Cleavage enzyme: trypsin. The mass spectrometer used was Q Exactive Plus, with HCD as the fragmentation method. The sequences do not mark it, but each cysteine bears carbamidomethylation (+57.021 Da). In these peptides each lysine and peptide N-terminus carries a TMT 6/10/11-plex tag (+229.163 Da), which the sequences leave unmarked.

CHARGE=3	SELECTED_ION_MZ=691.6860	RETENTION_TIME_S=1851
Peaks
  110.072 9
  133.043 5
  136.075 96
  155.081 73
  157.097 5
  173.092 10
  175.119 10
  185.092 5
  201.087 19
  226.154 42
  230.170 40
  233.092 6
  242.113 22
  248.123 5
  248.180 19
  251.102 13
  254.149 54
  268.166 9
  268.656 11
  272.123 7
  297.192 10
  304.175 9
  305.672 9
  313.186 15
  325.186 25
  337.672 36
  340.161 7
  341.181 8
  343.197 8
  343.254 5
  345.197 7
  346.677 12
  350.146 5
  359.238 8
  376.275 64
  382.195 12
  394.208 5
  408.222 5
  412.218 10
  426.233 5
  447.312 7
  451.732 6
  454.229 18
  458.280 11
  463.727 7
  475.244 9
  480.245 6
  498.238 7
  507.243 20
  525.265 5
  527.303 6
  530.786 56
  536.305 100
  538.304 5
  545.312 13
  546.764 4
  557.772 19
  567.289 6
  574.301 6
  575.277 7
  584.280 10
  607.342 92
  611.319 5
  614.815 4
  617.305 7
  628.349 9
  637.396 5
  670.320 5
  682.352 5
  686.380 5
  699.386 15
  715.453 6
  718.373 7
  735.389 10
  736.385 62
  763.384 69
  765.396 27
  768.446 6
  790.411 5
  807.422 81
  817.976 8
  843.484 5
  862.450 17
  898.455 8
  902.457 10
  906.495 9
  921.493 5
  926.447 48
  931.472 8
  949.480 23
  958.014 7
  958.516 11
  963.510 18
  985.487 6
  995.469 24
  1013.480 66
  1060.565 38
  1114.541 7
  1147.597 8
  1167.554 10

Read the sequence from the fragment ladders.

Converting the precursor at m/z 691.6860 (3+) to neutral mass gives 2072.036 Da.

Reading from the C-terminal end, the y series starts at water plus a proton (19.018):
y1 376.275: +357.257 = K(+229.16)
y2 536.305: +160.030 = C(+57.02)
y3 607.342: +71.037 = A
y4 736.385: +129.043 = E
y5 807.422: +71.037 = A
y6 906.495: +99.073 = V
y7 963.510: +57.015 = G
y8 1060.565: +97.055 = P
y9 1147.597: +87.032 = S
Difference between MH+ and the last y ion: 925.45 = a stretch that the mass alone does not identify

Take a proton (1.007) as the start and read the b series from the N-terminus:
b1 345.197: +344.190 = D with the terminal +229.16
b2 458.280: +113.083 = L/I
b3 545.312: +87.032 = S
b5 763.384: +218.072 = a gap that could be A + M(+15.99), or M + S
b6 926.447: +163.063 = Y
b7 1013.480: +87.033 = S
b9 1167.554: +154.074 = a gap that could be G + P

These steps get as far as DLS[218.072 Da]YSPGVAEACK, leaving the gaps open. Each L may be isoleucine.

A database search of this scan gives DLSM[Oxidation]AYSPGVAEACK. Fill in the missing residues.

The gap of 218.072 is M[Oxidation]A, calculated 218.073.
Its calculated mass is 2072.032 Da, and the precursor gives 2072.036.

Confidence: secure, 99%
Peak annotations: 133.043 -> imm. C(cam), 136.075 -> imm. Y, 155.081 -> internal-PG, 157.097 -> internal-GV, 173.092 -> internal-AE-CO, 185.092 -> internal-SP, 201.087 -> internal-AE, 230.170 -> tag ion, 233.092 -> internal-YS-H2O, 242.113 -> internal-SPG, 251.102 -> internal-YS, 254.149 -> internal-PGV, 268.656 -> y2 2+, 272.123 -> internal-AEA, 304.175 -> y3 2+, 325.186 -> internal-PGVA, 341.181 -> internal-SPGV, 345.197 -> b1, 376.275 -> y1, 454.229 -> internal-PGVAE, 458.280 -> b2, 525.265 -> internal-PGVAEA, 527.303 -> b3-H2O, 530.786 -> y8 2+, 536.305 -> y2, 545.312 -> b3, 574.301 -> y9 2+, 607.342 -> y3, 628.349 -> b4-CH4SO, 682.352 -> y11-H2O 2+, 699.386 -> b5-CH4SO, 718.373 -> y4-H2O, 735.389 -> a5, 736.385 -> y4, 763.384 -> b5, 807.422 -> y5, 862.450 -> b6-CH4SO, 898.455 -> a6, 906.495 -> y6, 926.447 -> b6, 949.480 -> b7-CH4SO, 963.510 -> y7, 985.487 -> a7, 995.469 -> b7-H2O, 1013.480 -> b7, 1060.565 -> y8, 1147.597 -> y9, 1167.554 -> b9